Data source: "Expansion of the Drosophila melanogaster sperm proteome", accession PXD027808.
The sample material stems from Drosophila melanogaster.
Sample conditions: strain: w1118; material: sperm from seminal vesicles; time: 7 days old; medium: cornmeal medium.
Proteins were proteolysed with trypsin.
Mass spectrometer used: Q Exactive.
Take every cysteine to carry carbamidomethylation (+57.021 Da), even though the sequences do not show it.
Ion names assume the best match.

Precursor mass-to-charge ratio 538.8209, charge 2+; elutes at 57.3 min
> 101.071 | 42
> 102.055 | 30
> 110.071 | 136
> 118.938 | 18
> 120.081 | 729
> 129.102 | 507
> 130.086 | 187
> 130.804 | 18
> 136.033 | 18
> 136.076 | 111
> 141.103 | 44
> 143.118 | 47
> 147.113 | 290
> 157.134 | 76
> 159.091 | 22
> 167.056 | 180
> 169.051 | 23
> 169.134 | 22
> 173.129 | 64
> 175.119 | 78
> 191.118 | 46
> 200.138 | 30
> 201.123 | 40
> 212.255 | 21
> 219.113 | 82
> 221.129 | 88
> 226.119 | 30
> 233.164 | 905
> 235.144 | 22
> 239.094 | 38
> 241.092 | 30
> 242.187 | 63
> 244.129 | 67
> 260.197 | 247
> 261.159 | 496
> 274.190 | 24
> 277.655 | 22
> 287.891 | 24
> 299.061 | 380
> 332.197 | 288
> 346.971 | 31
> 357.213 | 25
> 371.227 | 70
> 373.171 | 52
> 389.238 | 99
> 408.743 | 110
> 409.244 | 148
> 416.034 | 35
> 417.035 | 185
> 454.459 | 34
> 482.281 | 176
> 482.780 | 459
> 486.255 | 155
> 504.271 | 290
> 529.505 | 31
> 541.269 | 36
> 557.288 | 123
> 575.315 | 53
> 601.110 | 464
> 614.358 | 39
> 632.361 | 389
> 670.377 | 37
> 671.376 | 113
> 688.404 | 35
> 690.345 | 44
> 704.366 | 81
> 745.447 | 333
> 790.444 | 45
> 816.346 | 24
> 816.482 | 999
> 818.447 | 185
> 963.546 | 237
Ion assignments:
m/z 147.113: y1 +K
m/z 260.197: y2 +I
m/z 389.238: y3 +E
m/z 504.271: y4 +D
m/z 632.361: y5 +K
m/z 745.447: y6 +I
m/z 816.482: y7 +A
m/z 408.743: y7++
m/z 963.546: y8 +F
m/z 482.281: y8++
m/z 261.159: b2 +IF
m/z 332.197: b3 +A
m/z 688.404: b6 +IKD
m/z 129.102: y1-H2O
m/z 130.086: y1-NH3
m/z 242.187: y2-H2O
m/z 371.227: y3-H2O
m/z 486.255: y4-H2O
m/z 614.358: y5-H2O
m/z 671.376: b6-NH3
m/z 233.164: a2
m/z 191.118: int(FA-CO)
m/z 219.113: int(FA)
m/z 244.129: int(KD)
m/z 357.213: int(IKD)
m/z 373.171: int(KDE)
m/z 102.055: imm(E)
m/z 120.081: imm(F)
Possible identities: {"IFAIKDEIK": "99%"}
Monoisotopic mass: 1075.6277 Da
Precursor error: -0.5 ppm
Matched intensity: 66%
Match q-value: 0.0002
From protein: Dynein, axonemal, heavy chain 3, isoform D (Dnah3, Q9VZ77)
Location: 944-952
Species: Drosophila melanogaster
Stretches of unproven order: none